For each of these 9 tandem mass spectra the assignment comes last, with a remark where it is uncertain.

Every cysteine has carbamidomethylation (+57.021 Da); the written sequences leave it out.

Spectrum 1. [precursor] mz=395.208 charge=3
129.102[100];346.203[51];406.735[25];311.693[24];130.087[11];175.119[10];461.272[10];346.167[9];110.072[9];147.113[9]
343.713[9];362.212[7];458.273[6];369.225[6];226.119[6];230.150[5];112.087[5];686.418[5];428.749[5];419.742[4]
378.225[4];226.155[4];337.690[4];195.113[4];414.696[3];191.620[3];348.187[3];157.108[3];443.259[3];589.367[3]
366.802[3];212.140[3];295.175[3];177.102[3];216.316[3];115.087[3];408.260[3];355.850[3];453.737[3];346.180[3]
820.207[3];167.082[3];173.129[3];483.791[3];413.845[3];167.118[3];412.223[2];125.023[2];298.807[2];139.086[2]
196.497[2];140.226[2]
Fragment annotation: 147.113 [y1 +K]; 348.187 [y3 +SN]; 461.272 [y4 +L]; 589.367 [y5 +K]; 686.418 [y6 +P]; 343.713 [y6^2+]; 230.150 [b2 +TK]; 129.102 [y1-18]; 130.087 [y1-17]; 443.259 [y4-18]; 378.225 [y7-98^2+]; 428.749 [y8-98^2+]; 212.140 [b2-18]
Best match: TKTS[Phospho]PKLSNK (fairly high, 95%); alternatively TKT[Phospho]SPKLSNK (very low, 5%)
Too few site-determining ions to place the modification firmly.
Elemental formula: C47H87N14O19P; Matched intensity: 42%; Bond coverage: 6 of 9

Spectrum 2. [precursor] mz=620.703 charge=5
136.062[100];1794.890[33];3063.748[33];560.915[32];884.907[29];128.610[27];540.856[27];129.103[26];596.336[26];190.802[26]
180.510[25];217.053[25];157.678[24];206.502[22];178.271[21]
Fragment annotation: none made
Best match: not identified

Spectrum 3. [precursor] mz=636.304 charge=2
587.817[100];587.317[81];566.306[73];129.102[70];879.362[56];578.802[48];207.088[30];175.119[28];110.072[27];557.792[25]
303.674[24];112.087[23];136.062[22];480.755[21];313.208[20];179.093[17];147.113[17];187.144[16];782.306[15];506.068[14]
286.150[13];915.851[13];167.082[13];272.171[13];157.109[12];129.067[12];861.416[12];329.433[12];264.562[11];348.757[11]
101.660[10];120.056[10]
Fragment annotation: none made
Best match: no peptide assigned

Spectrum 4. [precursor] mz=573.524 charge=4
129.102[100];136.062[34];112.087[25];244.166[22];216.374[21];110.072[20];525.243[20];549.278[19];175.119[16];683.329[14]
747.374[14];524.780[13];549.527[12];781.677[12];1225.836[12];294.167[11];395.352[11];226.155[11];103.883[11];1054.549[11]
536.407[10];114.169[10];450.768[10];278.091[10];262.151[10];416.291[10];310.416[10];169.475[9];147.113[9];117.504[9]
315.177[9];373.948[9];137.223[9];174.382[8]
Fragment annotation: none made
Best match: unassigned

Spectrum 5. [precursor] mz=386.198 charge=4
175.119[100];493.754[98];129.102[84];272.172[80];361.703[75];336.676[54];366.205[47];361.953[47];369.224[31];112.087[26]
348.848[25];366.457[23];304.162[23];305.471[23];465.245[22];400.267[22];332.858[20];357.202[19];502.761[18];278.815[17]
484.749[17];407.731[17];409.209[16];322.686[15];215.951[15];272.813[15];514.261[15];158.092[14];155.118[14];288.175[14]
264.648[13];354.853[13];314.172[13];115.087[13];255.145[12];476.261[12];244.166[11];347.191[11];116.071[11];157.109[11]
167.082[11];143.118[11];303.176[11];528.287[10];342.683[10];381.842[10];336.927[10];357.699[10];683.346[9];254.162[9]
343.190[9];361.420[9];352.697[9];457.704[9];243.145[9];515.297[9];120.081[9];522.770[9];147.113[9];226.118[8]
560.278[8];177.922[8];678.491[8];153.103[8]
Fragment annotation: none made
Best match: not identified

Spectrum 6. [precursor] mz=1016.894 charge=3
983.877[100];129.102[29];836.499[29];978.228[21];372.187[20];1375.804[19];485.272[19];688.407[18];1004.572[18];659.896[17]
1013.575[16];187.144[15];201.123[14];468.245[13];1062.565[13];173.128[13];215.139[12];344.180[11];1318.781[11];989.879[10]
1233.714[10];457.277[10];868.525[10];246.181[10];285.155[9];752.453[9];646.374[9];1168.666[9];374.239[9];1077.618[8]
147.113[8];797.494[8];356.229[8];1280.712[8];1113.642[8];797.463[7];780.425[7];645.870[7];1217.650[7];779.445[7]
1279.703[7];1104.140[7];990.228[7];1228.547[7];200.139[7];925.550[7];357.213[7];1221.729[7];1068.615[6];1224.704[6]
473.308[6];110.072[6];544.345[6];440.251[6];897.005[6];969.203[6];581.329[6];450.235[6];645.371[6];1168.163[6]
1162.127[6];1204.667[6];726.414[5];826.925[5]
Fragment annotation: 147.113 [y1 +K]; 246.181 [y2 +V]; 374.239 [y3 +Q]; 473.308 [y4 +V]; 544.345 [y5 +A]; 797.494 [y8 +GPV]; 868.525 [y9 +A]; 1221.729 [y12 +PQK]; 1318.781 [y13 +P]; 659.896 [y13^2+]; 1375.804 [y14 +G]; 688.407 [y14^2+]; 752.453 [y15^2+ +K]; 836.499 [y17^2+ +PA]; 1062.565 [y21^2+]; 1162.127 [y23^2+ +AK]; 201.123 [b2 +SL]; 372.187 [b4 +GN]; 485.272 [b5 +I]; 726.414 [b7 +LQ]; 925.550 [b9 +AK]; 129.102 [y1-18]; 356.229 [y3-18]; 357.213 [y3-17]; 1013.575 [y21-98^2+]; 1217.650 [y24-17^2+]; 1233.714 [y25-98^2+]; 468.245 [b5-17]; 581.329 [b6-17]; 779.445 [b8-18]; 780.425 [b8-17]; 1279.703 [b13-98]; 173.128 [a2]; 457.277 [a5]; 200.139 [internal AK]; 285.155 [internal LGN]; 1280.712 [b13-98 13C]
Best match: SLGNILQAKPTSS[Phospho]PAKGPPQKAGPVAVQVK (medium, 70%); alternatively SLGNILQAKPT[Phospho]SSPAKGPPQKAGPVAVQVK (very low, 15%); alternatively SLGNILQAKPTS[Phospho]SPAKGPPQKAGPVAVQVK (very low, 10%)
Too few site-determining ions to place the modification firmly.

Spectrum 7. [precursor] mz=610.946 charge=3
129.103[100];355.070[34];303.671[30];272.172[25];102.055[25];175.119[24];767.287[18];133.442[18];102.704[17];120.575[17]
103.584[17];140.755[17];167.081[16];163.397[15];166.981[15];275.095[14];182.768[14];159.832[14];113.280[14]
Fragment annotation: none made
Best match: no peptide assigned

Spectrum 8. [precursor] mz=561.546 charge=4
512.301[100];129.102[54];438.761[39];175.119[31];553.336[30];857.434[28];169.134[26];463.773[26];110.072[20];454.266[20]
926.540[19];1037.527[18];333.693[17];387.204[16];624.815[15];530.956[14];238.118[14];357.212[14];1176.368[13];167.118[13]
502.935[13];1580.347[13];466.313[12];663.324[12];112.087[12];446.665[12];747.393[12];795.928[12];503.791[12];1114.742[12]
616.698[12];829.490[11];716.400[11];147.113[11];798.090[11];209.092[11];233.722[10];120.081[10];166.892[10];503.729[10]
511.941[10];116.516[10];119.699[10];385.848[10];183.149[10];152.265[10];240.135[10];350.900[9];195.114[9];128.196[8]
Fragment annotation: none made
Best match: no reliable match

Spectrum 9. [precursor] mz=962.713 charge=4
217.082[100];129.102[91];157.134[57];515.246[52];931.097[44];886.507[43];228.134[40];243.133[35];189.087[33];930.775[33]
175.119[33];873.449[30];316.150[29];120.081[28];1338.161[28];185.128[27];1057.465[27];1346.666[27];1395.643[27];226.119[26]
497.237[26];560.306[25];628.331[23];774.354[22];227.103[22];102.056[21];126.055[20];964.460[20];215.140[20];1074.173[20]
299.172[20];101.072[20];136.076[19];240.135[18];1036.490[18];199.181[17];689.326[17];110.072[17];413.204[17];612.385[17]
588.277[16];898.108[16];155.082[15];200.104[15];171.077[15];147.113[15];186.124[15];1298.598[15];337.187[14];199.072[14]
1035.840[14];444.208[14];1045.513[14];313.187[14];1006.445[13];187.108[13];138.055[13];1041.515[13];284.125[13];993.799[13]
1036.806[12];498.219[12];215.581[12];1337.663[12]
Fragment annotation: none made
Best match: unassigned

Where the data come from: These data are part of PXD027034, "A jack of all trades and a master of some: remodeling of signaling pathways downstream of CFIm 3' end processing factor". The biological source of the sample is Homo sapiens. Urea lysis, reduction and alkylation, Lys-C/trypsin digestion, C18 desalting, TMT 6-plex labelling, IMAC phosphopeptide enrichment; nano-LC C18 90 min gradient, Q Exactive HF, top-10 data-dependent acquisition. Spectra from Q Exactive HF.